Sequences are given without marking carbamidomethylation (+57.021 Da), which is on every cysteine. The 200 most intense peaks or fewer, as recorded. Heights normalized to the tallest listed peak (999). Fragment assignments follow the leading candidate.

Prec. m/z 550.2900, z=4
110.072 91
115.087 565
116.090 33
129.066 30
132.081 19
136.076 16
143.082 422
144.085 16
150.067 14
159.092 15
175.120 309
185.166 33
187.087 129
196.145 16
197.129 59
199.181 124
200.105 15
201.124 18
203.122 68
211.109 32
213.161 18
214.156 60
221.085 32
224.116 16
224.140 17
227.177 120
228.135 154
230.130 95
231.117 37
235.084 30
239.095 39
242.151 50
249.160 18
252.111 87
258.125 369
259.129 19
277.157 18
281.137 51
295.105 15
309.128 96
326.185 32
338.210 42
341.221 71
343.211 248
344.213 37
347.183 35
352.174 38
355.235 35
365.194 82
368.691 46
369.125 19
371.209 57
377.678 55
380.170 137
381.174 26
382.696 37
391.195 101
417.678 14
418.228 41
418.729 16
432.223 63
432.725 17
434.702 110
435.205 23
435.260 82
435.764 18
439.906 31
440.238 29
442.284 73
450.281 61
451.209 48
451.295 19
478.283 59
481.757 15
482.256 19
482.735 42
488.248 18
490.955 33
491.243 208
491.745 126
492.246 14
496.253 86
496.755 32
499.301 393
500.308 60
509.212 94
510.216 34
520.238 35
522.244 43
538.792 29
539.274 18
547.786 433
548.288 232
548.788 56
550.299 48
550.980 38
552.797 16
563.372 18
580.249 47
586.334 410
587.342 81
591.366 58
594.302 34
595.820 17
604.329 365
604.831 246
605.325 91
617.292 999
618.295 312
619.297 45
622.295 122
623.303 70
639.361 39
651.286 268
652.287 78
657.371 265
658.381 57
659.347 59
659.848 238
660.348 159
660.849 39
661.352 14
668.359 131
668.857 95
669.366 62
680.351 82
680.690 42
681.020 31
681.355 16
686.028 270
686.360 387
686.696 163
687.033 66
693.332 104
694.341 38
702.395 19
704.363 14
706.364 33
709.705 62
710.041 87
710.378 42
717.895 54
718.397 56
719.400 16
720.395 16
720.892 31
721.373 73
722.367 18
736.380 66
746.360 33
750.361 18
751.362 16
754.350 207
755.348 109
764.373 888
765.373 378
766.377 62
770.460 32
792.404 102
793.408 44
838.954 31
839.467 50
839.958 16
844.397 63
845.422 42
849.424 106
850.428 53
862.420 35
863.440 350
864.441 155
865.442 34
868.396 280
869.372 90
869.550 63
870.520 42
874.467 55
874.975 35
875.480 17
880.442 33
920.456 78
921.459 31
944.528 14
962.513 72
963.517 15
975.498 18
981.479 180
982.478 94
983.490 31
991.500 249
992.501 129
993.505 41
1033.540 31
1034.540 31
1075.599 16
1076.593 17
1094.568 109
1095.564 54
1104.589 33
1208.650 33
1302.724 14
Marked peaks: [(175.120, "y1 +R"), (391.195, "y3 +TD"), (520.238, "y4 +E"), (617.292, "y5 +P"), (754.350, "y6 +H"), (377.678, "y6++"), (868.396, "y7 +N"), (434.702, "y7++"), (981.479, "y8 +L"), (491.243, "y8++"), (1094.568, "y9 +L"), (547.786, "y9++"), (604.329, "y10++ +I"), (668.359, "y11++ +Q"), (717.895, "y12++ +V"), (838.954, "y14++ +EI"), (874.467, "y15++ +A"), (686.028, "y19+++"), (709.705, "y20+++ +A"), (143.082, "b2 +AA"), (200.105, "b3 +G"), (451.209, "b6 +GGH"), (522.244, "b7 +A"), (651.286, "b8 +E"), (764.373, "b9 +I"), (863.440, "b10 +V"), (432.223, "b10++"), (991.500, "b11 +Q"), (496.253, "b11++"), (1104.589, "b12 +I"), (552.797, "b12++"), (252.111, "y4-NH3++"), (482.735, "y8-NH3++"), (539.274, "y9-NH3++"), (595.820, "y10-NH3++"), (659.347, "y11-H2O++"), (659.848, "y11-NH3++"), (962.513, "y17-H2O++"), (746.360, "b9-H2O"), (657.371, "b14-NH3++"), (115.087, "a2"), (736.380, "a9"), (1076.593, "a12"), (129.066, "AG internal"), (185.166, "IV-CO internal"), (199.181, "IL-CO internal"), (213.161, "IV internal"), (214.156, "QI-CO internal"), (227.177, "IL internal"), (228.135, "VQ internal"), (242.151, "QI internal"), (341.221, "IVQ internal"), (355.235, "QIL internal"), (365.194, "LNH internal"), (478.283, "LLNH internal"), (110.072, "imm(H)"), (116.090, "a2 M+1"), (144.085, "b2 M+1"), (432.725, "b10++ M+1"), (435.205, "y7++ M+1"), (491.745, "y8++ M+1"), (492.246, "y8++ M+2"), (496.755, "b11++ M+1"), (548.288, "y9++ M+1"), (548.788, "y9++ M+2"), (604.831, "y10++ M+1"), (618.295, "y5 M+1"), (619.297, "y5 M+2"), (652.287, "b8 M+1"), (660.348, "y11-NH3++ M+1"), (660.849, "y11-NH3++ M+2"), (661.352, "y11-NH3++ M+3"), (668.857, "y11++ M+1"), (686.360, "y19+++ M+1"), (686.696, "y19+++ M+2"), (687.033, "y19+++ M+3"), (710.041, "y20+++ M+1"), (710.378, "y20+++ M+2"), (718.397, "y12++ M+1"), (755.348, "y6 M+1"), (765.373, "b9 M+1"), (766.377, "b9 M+2"), (864.441, "b10 M+1"), (865.442, "b10 M+2"), (874.975, "y15++ M+1"), (875.480, "y15++ M+2"), (982.478, "y8 M+1"), (992.501, "b11 M+1"), (993.505, "b11 M+2"), (1095.564, "y9 M+1")]
Proposed peptides:
1. AAGGGHAEIVQILLNHPETDR	confident, 99%
Error: +3.1 ppm; Share of listed intensity explained: 68%; Backbone bonds with an ion: 17 of 20; Taxon: Homo sapiens; Order taken from the database: G4-H6, T19-D20

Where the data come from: The analysed material came from Homo sapiens. The fragments were produced by HCD.